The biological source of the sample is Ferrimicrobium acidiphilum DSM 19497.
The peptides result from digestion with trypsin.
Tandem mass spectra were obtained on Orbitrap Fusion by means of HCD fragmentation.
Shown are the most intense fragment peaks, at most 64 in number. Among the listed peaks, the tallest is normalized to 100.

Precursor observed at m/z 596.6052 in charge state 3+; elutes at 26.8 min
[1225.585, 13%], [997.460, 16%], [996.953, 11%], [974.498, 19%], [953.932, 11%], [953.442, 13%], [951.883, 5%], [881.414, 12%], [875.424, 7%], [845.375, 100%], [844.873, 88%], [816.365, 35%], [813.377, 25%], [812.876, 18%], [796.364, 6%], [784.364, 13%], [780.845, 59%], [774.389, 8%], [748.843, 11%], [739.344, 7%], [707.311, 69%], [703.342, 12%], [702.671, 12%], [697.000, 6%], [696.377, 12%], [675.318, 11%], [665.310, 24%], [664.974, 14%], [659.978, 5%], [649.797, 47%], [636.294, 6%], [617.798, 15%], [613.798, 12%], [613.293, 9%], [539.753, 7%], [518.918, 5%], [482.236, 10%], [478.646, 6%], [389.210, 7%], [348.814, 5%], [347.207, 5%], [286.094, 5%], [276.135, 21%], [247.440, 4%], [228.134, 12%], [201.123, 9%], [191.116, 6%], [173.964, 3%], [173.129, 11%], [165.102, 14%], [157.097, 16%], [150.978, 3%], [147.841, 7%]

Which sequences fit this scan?
VGAFDGYDADREGM[Oxidation]LR
Reliability: secure

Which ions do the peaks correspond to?
157.097 is b2 | 228.134 is b3 | 276.135 is int. GAF | 389.210 is y6^2 | 482.236 is y8^2 | 539.753 is y9^2 | 617.798 is y11-CH4SO^2 | 649.797 is y11^2 | 707.311 is y12^2 | 748.843 is y13-CH4SO^2 | 780.845 is y13^2 | 784.364 is y14-CH4SO^2 | 812.876 is y15-CH4SO^2 | 813.377 is y15-CH4SO^2 iso1 | 816.365 is y14^2 | 844.873 is y15^2 | 845.375 is y15^2 iso1

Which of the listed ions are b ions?
b2 and b3.

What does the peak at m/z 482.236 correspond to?
You are looking at y8^2 at m/z 482.236, which corresponds to the last 8 residues (ADREGMLR), charge 2+.

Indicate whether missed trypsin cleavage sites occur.
1, namely after R11.

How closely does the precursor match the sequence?
The m/z should be 596.6054 in theory, so the error is -0.4 ppm.